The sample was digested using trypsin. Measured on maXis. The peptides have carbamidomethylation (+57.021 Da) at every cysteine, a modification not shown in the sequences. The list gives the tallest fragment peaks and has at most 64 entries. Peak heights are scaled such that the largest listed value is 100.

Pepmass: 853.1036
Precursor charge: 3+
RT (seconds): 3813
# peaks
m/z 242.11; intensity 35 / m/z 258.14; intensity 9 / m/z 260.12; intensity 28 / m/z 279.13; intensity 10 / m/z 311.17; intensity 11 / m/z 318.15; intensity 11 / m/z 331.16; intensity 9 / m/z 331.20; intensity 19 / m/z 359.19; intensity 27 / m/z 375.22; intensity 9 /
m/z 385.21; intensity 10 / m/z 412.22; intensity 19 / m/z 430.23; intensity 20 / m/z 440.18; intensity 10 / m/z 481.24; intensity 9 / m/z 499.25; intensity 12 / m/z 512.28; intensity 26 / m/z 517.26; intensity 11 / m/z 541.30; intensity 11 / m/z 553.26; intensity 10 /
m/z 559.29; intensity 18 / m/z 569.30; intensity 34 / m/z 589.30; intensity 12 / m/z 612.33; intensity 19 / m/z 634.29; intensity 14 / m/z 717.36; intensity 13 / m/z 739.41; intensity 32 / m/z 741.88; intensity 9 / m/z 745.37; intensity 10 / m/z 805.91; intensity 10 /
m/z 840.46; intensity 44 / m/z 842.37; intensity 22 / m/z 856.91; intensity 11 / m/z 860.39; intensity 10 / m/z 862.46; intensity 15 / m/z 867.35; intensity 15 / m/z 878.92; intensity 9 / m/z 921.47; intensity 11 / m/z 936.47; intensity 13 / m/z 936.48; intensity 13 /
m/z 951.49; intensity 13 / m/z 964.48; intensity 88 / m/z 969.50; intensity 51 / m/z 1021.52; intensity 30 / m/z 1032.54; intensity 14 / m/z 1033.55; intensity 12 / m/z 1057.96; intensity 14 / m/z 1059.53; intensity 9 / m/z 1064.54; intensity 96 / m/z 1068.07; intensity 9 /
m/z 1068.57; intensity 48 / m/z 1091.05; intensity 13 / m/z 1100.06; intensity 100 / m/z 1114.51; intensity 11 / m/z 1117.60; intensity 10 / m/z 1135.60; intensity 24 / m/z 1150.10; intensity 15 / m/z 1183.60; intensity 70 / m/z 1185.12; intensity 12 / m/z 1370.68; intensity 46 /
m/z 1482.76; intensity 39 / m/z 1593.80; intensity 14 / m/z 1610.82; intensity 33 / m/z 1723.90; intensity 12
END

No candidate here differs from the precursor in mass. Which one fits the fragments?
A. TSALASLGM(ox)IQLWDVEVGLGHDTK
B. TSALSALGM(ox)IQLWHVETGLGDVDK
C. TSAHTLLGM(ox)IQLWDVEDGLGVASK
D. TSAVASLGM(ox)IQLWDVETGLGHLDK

(D)
Matches (b and y ions) = 3 for A, 3 for B, 2 for C and 22 for D.

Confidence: 99%
Fragment assignments: 1100.06 is y20++, 1064.54 is y19++, 964.48 is y17++, 1183.60 is y11, 969.50 is y9, 1068.57 is y10, 840.46 is y8, 1482.76 is y13, 242.11 is b3-H2O, 569.30 is y5, 1610.82 is y14, 739.41 is y7, 260.12 is b3, 359.19 is b4, 512.28 is y4, 430.23 is b5, 412.22 is b5-H2O, 331.20 is a4, 612.33 is b7-H2O, 862.46 is y15++, 1593.80 is y14-NH3, 1032.54 is y19-CH4SO++, 1091.05 is y20-H2O++, 951.49 is y9-H2O, 1185.12 is y22++, 1723.90 is y15, 499.25 is b6-H2O, 517.26 is b6, 805.91 is y14++, 375.22 is y3, 741.88 is y13++, 258.14 is internal SAV, 1068.07 is y20-CH4SO++